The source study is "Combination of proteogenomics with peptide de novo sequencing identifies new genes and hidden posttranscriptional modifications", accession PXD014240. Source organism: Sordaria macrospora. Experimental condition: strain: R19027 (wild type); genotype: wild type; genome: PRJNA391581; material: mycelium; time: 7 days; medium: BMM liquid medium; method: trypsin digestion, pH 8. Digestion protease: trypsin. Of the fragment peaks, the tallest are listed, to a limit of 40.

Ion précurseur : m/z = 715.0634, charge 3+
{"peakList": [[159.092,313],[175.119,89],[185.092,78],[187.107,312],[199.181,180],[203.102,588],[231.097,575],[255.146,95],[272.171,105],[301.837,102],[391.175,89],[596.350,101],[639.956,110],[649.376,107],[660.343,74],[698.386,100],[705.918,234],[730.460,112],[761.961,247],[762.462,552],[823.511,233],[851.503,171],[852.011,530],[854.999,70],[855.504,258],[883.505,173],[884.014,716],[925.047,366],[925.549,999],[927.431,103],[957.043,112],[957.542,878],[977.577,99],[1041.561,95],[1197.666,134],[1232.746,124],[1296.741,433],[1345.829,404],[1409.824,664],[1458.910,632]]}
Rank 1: TEFGWLLVRPM(ox)EIAVIPR
Estimated confidence: 99%
Modified residues: oxidation on M11; Formula: C100H159N25O25S; Calculated monoisotopic mass: 2142.1660 Da; Cleavages seen: 9 of 17; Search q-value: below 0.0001; Source protein: homogentisate 1,2-dioxygenase (SMACR_00712, A0A8S8ZWT7); Protein positions: 176-193
Peaks accounted for:
ion	m/z
W immonium	159.092
y1	175.119
a2	203.102
b2	231.097
y2-NH3	255.146
y2	272.171
FGW internal	391.175
y13++	761.961
y14++	854.999
y15++	883.505
y16-CH4SO++	925.047
y16++	957.043
y9-CH4SO	977.577
y10	1197.666
y11-CH4SO	1232.746
y11	1296.741
y12-CH4SO	1345.829
y12	1409.824
y13-CH4SO	1458.910